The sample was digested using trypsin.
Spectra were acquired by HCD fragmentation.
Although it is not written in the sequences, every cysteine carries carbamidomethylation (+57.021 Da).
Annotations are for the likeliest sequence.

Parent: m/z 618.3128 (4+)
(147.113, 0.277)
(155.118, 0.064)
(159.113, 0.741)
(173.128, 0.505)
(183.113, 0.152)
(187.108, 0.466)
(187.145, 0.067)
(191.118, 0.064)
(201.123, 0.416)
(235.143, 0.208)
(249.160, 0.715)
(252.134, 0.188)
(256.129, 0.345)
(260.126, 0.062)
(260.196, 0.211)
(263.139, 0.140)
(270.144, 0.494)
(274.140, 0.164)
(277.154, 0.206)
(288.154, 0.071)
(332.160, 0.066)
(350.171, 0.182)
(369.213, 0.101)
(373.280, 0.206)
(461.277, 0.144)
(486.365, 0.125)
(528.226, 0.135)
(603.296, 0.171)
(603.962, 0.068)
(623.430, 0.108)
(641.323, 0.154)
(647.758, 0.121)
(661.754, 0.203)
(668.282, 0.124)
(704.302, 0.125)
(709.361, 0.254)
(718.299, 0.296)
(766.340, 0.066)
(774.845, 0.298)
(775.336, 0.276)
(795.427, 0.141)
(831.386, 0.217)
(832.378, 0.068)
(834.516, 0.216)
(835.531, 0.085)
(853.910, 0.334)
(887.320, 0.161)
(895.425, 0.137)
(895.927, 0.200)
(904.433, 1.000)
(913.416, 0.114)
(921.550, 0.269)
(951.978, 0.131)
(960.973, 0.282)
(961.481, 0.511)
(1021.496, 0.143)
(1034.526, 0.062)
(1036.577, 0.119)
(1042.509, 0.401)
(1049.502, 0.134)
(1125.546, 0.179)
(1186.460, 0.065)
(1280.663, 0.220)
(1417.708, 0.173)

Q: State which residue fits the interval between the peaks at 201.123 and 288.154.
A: The gap equals 87.031 and corresponds to serine (S), which has a residue mass of 87.032.

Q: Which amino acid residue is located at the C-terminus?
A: Residue: lysine (K).

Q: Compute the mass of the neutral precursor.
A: 2469.222 Da; that is (m/z − 1.00728) times 4.

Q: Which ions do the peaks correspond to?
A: 147.113 y1 | 159.113 internal-SV-28 | 173.128 a2 | 183.113 b2-18 | 187.108 internal-SV | 187.145 y3^2+ | 201.123 b2 | 235.143 internal-VY-28 | 249.160 internal-YL-28 | 256.129 internal-SSV-18 | 260.126 internal-TGT | 260.196 y2 | 263.139 internal-VY | 270.144 b3-18 | 274.140 internal-SSV | 277.154 internal-YL | 288.154 b3 | 332.160 internal-SVY-18 | 350.171 internal-SVY | 369.213 b4-18 | 373.280 y3 | 461.277 y8^2+ | 486.365 y4 | 603.296 y16^3+ | 623.430 y5 | 709.361 y12^2+ | 766.340 b14-18^2+ | 775.336 b14^2+ | 834.516 y7 | 853.910 y15^2+ | 895.425 y16-18^2+ | 895.927 y16-17^2+ | 904.433 y16^2+ | 921.550 y8 | 951.978 y17-18^2+ | 960.973 y17^2+ | 961.481 y17^2+ iso1 | 1036.577 y9 | 1042.509 y18^2+ | 1280.663 y11 | 1417.708 y12

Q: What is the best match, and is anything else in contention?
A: LSSVYLTGTMHDEDSPNHLILK
ID confidence: high

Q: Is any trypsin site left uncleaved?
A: Zero missed sites.

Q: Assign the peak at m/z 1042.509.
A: m/z 1042.509 = y18^2+; the last 18 residues (YLTGTMHDEDSPNHLILK), charge 2+.